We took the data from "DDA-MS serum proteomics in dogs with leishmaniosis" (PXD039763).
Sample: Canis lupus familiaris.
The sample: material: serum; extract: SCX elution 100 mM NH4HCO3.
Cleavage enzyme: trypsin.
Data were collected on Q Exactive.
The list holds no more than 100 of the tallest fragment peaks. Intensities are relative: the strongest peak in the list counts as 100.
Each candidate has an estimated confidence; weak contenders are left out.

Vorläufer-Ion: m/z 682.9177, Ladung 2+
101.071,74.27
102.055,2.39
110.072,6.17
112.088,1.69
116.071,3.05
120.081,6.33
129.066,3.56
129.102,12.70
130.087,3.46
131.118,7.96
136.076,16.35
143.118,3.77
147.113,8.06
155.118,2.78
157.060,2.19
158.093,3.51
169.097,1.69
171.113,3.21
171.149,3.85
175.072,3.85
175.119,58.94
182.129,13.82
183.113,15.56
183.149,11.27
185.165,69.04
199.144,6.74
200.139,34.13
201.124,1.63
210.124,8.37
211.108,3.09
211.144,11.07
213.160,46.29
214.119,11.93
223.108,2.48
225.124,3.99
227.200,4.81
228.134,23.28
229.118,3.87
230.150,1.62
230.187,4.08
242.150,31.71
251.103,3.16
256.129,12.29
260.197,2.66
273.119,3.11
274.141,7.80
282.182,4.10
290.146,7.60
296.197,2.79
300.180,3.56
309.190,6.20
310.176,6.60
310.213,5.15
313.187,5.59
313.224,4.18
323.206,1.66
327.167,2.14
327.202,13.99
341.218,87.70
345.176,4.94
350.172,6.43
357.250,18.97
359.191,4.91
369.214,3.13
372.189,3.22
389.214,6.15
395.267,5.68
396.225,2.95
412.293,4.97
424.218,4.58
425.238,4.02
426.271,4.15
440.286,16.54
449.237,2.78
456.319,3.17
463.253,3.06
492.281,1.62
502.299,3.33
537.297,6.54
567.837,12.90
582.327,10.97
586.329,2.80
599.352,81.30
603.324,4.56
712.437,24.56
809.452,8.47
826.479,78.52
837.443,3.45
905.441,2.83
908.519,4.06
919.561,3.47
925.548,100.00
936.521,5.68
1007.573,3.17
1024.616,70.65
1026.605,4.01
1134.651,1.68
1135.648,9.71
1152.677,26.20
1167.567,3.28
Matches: {"VLQVVNLPIVDR": "high"}
Mods: none | Elemental formula: C62H109N17O17 | Precursor error: +1.5 ppm | Share of listed intensity explained: 76% | Backbone bonds with an ion: 10 of 11 | Residues the ladder does not order: V1-L2
Peak assignments:
immonium Q: 101.071
immonium R-NH3: 112.088
y1-NH3: 158.093
int. VV-CO: 171.149
y1: 175.119
int. LP-CO: 183.149
a2: 185.165
int. VV: 199.144
int. QV-CO: 200.139
int. LP: 211.144
b2: 213.160
int. VN: 214.119
int. QV: 228.134
int. LQ: 242.150
y2-NH3: 273.119
y2: 290.146
int. PIV: 310.213
int. VVN: 313.187
a3: 313.224
b3-H2O: 323.206
int. QVV: 327.202
b3: 341.218
y3-NH3: 372.189
y3: 389.214
a4: 412.293
int. PIVD: 425.238
int. VVNL: 426.271
b4: 440.286
y4: 502.299
y10-H2O^2+: 567.837
y5-NH3: 582.327
y5: 599.352
y6: 712.437
y7-NH3: 809.452
y7: 826.479
y8-NH3: 908.519
y8: 925.548
y9: 1024.616
y10-NH3: 1135.648
y10: 1152.677
Probably mixed in: SSVAVSYVIVPLK (2+, m/z 681.41): y1 147.113, b2 175.072, y2 260.197, b3 274.141, b4 345.176, y3 357.250, y4 456.319